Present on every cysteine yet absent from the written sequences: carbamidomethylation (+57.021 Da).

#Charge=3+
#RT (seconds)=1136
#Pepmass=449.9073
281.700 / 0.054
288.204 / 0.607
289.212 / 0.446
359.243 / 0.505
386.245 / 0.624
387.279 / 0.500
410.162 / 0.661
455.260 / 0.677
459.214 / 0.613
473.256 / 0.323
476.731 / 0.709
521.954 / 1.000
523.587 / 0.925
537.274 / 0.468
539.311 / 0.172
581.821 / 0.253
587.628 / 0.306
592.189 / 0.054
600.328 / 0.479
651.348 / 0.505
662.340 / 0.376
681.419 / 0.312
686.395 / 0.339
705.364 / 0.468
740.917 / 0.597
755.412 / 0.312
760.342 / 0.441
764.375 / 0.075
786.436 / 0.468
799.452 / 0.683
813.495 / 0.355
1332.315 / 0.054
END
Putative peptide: GTKVSVNDCVLR [strong]
Modified residues: only the fixed ones
Formula: C55H98N18O19S
Theoretical neutral mass: 1346.6976 Da
Precursor error: +1.8 ppm
Backbone bonds with an ion: 4 of 11
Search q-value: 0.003
Order not shown by the fragments: G1-V4, S5-N7, D8-C9, L11-R12
Labelled peaks: 455.260 b5-H2O, 386.245 b4, 288.204 y2, 387.279 y3, 662.340 y5, 686.395 b7

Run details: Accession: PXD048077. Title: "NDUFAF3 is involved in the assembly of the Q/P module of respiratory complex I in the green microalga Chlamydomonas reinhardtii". Organism: Chlamydomonas reinhardtii. Sample conditions: material: purified mitochondria; extract: immunoprecipitation eluate. Cleavage enzyme: trypsin. Mass spectrometer used: Q Exactive.